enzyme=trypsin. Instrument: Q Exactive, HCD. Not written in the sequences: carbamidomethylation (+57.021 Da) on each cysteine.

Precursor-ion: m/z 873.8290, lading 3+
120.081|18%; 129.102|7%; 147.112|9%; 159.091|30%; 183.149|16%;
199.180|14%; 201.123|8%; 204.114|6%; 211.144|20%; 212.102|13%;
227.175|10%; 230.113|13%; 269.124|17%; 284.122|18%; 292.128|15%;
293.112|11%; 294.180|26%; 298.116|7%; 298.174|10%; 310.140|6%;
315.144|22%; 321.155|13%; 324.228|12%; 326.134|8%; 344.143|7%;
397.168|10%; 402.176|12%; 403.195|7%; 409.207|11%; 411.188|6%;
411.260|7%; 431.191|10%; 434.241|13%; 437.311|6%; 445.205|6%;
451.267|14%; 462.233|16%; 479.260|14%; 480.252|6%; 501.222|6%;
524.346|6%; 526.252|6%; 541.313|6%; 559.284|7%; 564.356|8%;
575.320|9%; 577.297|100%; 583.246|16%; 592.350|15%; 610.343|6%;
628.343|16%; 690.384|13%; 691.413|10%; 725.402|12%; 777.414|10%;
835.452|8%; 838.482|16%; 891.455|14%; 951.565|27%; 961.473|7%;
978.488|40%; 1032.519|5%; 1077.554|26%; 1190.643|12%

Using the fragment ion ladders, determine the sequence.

Given a precursor m/z of 873.8290 and a charge of 3+, the neutral mass equals 2618.465 Da.

We read the y series from the C-terminus, starting from water plus a proton (19.018):
y1 147.112: +128.094 = K
y2 294.180: +147.068 = F
y3 409.207: +115.027 = D
y5 577.297: +168.090 = maybe A + P; order not shown
y6 690.384: +113.087 = L/I
y7 777.414: +87.030 = S
y8 891.455: +114.041 = N
y9 978.488: +87.033 = S
y10 1077.554: +99.066 = V
y11 1190.643: +113.089 = L/I
Subtract the last y ion from the whole peptide (MH+): 1428.83 = a stretch of undetermined residues

b series from the N-terminal end, starting value H+ (1.007):
b2 227.175: +226.168 = perhaps L/I + L/I
b4 541.313: +314.138 = maybe Q + W; order not shown
b5 628.343: +87.030 = S
b6 725.402: +97.059 = P
b7 838.482: +113.080 = L/I
b8 951.565: +113.083 = L/I

Between the cleavages of b 951.565 and y 1190.643, by the precursor mass: 478.27 = a stretch of undetermined residues

What the steps support is (226.168 Da)(314.138 Da)SPLL(478.27 Da)LVSNSL(168.090 Da)DFK; they leave the rest open. L stands for leucine or isoleucine, which have the same mass.

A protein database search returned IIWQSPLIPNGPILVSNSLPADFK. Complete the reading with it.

II weighs 226.168, for the gap of 226.168.
WQ weighs 314.138, for the gap of 314.138.
PNGPI weighs 478.254, for the gap of 478.27.
PA weighs 168.090, for the gap of 168.090.
Calculated mass 2618.447 Da; observed 2618.465 Da.

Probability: 90%
Peaks accounted for: y1 147.112, y2 294.180, y3 409.207, y5 577.297, y6 690.384, y7 777.414, y8 891.455, y9 978.488, y10 1077.554, y11 1190.643, b2 227.175, b4 541.313, b5 628.343, b6 725.402, b7 838.482, b8 951.565, y1-H2O 129.102, y4-H2O 462.233, y5-H2O 559.284, a2 199.180, int. PL-CO 183.149, int. SL 201.123, int. PL 211.144, int. PN 212.102, int. PNG 269.124, int. PAD 284.122, int. SPL 298.174, int. WQ 315.144, int. PLI 324.228, int. WQS 402.176, int. SPLI 411.260, int. PADF 431.191, int. PNGPI 479.260, immonium F 120.081, immonium W 159.091